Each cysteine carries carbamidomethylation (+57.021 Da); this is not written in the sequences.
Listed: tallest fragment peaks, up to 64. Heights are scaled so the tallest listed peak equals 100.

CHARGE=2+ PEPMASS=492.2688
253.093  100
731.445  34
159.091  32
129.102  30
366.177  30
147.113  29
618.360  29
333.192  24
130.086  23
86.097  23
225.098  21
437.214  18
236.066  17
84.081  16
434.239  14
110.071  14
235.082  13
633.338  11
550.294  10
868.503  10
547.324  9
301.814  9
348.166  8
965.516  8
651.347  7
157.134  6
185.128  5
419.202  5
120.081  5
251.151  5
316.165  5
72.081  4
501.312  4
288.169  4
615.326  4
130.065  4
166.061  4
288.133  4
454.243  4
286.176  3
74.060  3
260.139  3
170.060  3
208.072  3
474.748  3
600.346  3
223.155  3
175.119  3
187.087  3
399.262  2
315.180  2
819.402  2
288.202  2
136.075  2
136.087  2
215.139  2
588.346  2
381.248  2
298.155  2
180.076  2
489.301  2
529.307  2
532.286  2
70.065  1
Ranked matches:
1. DHLALTWK - 50%
2. DHLAITWK - 50%
Fragment matches (top candidate): 147.113 y1 +K, 333.192 y2 +W, 434.239 y3 +T, 547.324 y4 +L, 618.360 y5 +A, 731.445 y6 +L, 868.503 y7 +H, 253.093 b2 +DH, 366.177 b3 +L, 437.214 b4 +A, 550.294 b5 +L, 651.347 b6 +T, 129.102 y1-H2O, 130.086 y1-NH3, 315.180 y2-H2O, 316.165 y2-NH3, 600.346 y5-H2O, 235.082 b2-H2O, 348.166 b3-H2O, 419.202 b4-H2O, 532.286 b5-H2O, 633.338 b6-H2O, 225.098 a2, 157.134 int LA-CO, 185.128 int LA, 215.139 int LT, 223.155 int HL-CO, 251.151 int HL, 260.139 int TW-CO, 286.176 int ALT, 288.133 int TW, 399.262 int LALT, 74.060 immonium T, 84.081 immonium K-NH3, 86.097 immonium L/I, 110.071 immonium H, 159.091 immonium W

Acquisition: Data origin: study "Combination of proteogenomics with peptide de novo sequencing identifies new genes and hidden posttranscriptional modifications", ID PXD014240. The sample was sourced from Sordaria macrospora. The digesting enzyme was trypsin.